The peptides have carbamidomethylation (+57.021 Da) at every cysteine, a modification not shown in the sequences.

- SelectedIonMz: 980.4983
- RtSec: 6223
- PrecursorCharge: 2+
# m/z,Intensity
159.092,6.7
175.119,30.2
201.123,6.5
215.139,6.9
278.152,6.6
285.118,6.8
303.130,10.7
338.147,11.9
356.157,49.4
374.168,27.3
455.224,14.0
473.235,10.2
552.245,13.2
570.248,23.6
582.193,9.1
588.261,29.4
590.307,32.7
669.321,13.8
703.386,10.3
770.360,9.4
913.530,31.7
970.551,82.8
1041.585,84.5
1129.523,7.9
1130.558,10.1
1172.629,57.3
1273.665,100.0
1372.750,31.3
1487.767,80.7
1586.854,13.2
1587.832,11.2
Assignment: SGGTAVDVTMAGPLLGATWR
Est. probability: 99%
Modifications: none; Elemental formula: C85H138N24O27S; Theoretical neutral mass: 1958.9884 Da; Bond coverage: 12 of 19; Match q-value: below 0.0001; Protein match: Outer membrane protein beta-barrel domain-containing protein (Pden_3587, A1B811)
Fragment matches: y12 = 1273.67, y10 = 1041.59, y9 = 970.55, y14 = 1487.77, y11 = 1172.63, b5-H2O = 356.16, y5 = 590.31, y8 = 913.53, y13 = 1372.75, y1 = 175.12, b7 = 588.26, b5 = 374.17, b7-H2O = 570.25, b6-H2O = 455.22, b8-H2O = 669.32, y15 = 1586.85, b4 = 303.13, y6 = 703.39, b6 = 473.24, b9-H2O = 770.36, b4-H2O = 285.12, Imm-W = 159.09, internal-VT = 201.12

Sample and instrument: Source organism: Paracoccus denitrificans PD1222. Experimental condition: strain: PD1222; material: cells; time: mid-exponential phase; extract: SDS lysate, tryptic peptides (SP3). Digested with trypsin. The peptides were measured on Q Exactive.